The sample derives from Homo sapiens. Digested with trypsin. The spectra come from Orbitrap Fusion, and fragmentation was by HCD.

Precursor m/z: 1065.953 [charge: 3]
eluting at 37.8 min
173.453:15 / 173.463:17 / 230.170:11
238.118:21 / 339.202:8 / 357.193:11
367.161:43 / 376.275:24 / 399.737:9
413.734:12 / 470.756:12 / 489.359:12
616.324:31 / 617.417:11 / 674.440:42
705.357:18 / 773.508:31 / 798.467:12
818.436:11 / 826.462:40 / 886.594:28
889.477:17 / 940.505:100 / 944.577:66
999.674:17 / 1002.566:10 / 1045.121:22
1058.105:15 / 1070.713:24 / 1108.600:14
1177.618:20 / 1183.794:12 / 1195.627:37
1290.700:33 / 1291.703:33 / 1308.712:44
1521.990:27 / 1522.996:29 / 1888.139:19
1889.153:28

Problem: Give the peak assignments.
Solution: 376.28 is y1+ +K(tmt); 489.36 is y2+ +L; 617.42 is y3+ +Q; 674.44 is y4+ +G; 773.51 is y5+ +V; 886.59 is y6+ +I; 999.67 is y7+ +I; 1070.71 is y8+ +A; 1183.79 is y9+ +I; 1521.99 is y12+ +PQL; 1888.14 is y16+; 944.58 is y16++; 616.32 is b6+; 826.46 is b8+ +PI; 940.51 is b9+ +N; 1108.60 is b11+ +PA; 1195.63 is b12+ +S; 1308.71 is b13+ +L; 1177.62 is b12-H2O+; 1290.70 is b13-H2O+; 798.47 is a8+; 339.20 is int(PQL); 367.16 is int(PPGD); 230.17 is tag ion; 1291.70 is b13-H2O+ 13C; 1523.00 is y12+ 13C; 1889.15 is y16+ 13C

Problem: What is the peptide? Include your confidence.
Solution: {"(tmt)-ASGGGGPINPASLPPGDPQLIAIIVGQLK(tmt)": 0.99}

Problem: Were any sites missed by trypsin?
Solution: No, none.

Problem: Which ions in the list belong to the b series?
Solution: b6, b8, b9, b11, b12 and b13.